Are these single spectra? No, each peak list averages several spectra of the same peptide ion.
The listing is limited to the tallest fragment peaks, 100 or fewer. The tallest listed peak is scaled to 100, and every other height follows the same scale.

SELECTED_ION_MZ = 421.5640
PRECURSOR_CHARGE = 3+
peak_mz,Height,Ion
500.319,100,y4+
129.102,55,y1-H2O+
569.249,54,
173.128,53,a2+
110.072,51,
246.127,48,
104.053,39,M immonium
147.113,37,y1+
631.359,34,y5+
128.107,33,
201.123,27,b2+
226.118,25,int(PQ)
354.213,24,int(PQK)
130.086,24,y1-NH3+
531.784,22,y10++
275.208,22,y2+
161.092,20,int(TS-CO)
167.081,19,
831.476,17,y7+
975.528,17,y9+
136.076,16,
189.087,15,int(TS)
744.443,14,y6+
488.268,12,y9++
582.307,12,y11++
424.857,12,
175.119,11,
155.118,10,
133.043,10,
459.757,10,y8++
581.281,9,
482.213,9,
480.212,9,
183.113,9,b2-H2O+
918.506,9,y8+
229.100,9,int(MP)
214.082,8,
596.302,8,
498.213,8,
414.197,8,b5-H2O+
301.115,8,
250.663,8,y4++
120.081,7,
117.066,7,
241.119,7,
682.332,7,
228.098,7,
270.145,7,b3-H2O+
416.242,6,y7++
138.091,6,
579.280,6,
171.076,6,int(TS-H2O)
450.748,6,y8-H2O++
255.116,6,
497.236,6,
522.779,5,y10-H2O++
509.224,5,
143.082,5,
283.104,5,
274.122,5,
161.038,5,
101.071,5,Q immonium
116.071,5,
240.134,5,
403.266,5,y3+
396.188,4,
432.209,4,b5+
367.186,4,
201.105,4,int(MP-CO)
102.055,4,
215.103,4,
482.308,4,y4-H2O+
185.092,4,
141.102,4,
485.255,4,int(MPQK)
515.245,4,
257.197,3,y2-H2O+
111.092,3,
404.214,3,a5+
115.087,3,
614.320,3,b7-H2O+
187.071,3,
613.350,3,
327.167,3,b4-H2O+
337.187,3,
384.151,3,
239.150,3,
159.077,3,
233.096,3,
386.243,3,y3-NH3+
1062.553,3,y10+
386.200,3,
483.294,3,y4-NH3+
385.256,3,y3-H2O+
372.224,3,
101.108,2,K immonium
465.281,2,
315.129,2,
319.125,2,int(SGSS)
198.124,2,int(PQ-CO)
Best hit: VTSGSSLMPQKK
Estimated confidence: 99%
Elemental formula: C53H95N15O18S
Calculated mass: 1261.6700 Da
Backbone bonds with an ion: 11 of 11

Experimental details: The material is from Escherichia coli. The data were collected using HCD fragmentation.